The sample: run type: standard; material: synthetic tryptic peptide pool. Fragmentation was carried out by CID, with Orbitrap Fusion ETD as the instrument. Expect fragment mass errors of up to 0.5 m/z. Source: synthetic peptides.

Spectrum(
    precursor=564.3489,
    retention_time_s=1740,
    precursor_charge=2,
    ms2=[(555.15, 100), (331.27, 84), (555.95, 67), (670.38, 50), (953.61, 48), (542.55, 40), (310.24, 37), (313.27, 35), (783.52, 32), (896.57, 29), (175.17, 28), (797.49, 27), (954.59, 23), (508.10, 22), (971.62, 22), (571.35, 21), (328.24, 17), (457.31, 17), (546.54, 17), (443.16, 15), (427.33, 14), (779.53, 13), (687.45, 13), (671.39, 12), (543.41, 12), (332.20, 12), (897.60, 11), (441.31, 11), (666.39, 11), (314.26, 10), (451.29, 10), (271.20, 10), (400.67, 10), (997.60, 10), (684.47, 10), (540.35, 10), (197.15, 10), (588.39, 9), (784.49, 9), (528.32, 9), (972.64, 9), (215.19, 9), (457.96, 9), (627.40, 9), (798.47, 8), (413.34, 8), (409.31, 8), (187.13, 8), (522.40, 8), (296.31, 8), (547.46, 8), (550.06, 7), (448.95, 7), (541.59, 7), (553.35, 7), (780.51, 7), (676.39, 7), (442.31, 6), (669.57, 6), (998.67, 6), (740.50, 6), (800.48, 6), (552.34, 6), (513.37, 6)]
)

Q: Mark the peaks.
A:
175.17 y1
187.13 a2
197.15 b2-H2O
215.19 b2
310.24 b3-H2O
313.27 y2-H2O
328.24 b3
331.27 y2
413.34 a4
441.31 b4
457.31 y7²⁺
508.10 y8²⁺
522.40 b5-H2O
540.35 b5
555.15 parent-H2O²⁺
571.35 y4-NH3
588.39 y4
670.38 y5-NH3
671.39 y5-NH3+i
687.45 y5
779.53 b7-H2O
783.52 y6-NH3
784.49 y6-NH3+i
797.49 b7
798.47 b7+i
800.48 y6
896.57 y7-NH3
897.60 y7-NH3+i
953.61 b8
954.59 b8+i
997.60 y8-NH3
998.67 y8-NH3+i

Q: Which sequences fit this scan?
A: ITLLVQERR
Estimated probability: 99%

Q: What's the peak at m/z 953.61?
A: The peak at m/z 953.61 is b8: the first 8 residues (ITLLVQER), charge 1+.